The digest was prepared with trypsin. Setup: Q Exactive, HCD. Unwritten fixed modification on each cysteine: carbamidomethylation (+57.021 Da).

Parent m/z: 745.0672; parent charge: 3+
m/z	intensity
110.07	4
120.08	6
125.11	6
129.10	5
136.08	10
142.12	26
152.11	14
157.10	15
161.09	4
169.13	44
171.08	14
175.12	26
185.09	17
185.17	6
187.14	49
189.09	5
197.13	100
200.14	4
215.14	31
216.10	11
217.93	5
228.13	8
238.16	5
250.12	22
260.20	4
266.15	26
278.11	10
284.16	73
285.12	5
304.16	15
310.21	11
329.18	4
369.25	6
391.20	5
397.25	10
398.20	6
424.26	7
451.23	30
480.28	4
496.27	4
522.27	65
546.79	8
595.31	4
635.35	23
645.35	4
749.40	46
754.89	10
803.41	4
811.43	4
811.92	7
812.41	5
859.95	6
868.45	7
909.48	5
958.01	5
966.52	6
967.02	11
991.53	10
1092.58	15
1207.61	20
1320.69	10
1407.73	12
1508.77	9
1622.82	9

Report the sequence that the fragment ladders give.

Precursor m/z 745.0672, charge 3+, neutral mass 2232.180 Da.

The y series goes from the C-terminus, and its starting value is water plus a proton (19.018):
y1 175.12: +156.10 = R
y2 304.16: +129.04 = E
y3 451.23: +147.07 = F
y4 522.27: +71.04 = A
y5 635.35: +113.08 = L/I
y6 749.40: +114.05 = N
y? 991.53: +242.13 = a gap (could be E + L/I, or K + N, in either order)
y? 1092.58: +101.05 = T
y? 1207.61: +115.03 = D
y? 1320.69: +113.08 = L/I
y? 1407.73: +87.04 = S
y? 1508.77: +101.04 = T
y? 1622.82: +114.05 = N
Subtracting the last y ion from MH+: 610.37 = a gap of unknown composition

Result: {610.37}NTSLDT{242.13}NLAFER, incomplete where a mass is shown. L is written for L/I.

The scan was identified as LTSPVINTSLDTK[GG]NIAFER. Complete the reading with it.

610.37 Da is LTSPVI, whose residues add up to 610.369.
242.13 Da is K[GG], whose residues add up to 242.138.
Calculated mass 2232.175 Da; observed 2232.180 Da.

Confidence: secure, 99%
Peak identities:
y1 175.12
y2 304.16
y3 451.23
y4 522.27
y5 635.35
y6 749.40
y7 991.53
y7^2+ 496.27
y8 1092.58
y8^2+ 546.79
y9 1207.61
y10 1320.69
y11 1407.73
y12 1508.77
y12^2+ 754.89
y13 1622.82
y14^2+ 868.45
y16^2+ 966.52
b2 215.14
y9-H2O^2+ 595.31
y15-NH3^2+ 909.48
y16-NH3^2+ 958.01
b2-H2O 197.13
b3-H2O 284.16
b5-H2O 480.28
a2 187.14
int(SP-CO) 157.10
int(TS-CO) 161.09
int(TS-H2O) 171.08
int(SP) 185.09
int(TS) 189.09
int(IN-CO) 200.14
int(NT) 216.10
int(IN) 228.13
int(PVI) 310.21
int(INT) 329.18
int(SPVI) 397.25
int(PVIN) 424.26
imm F 120.08
y16^2+ iso1 967.02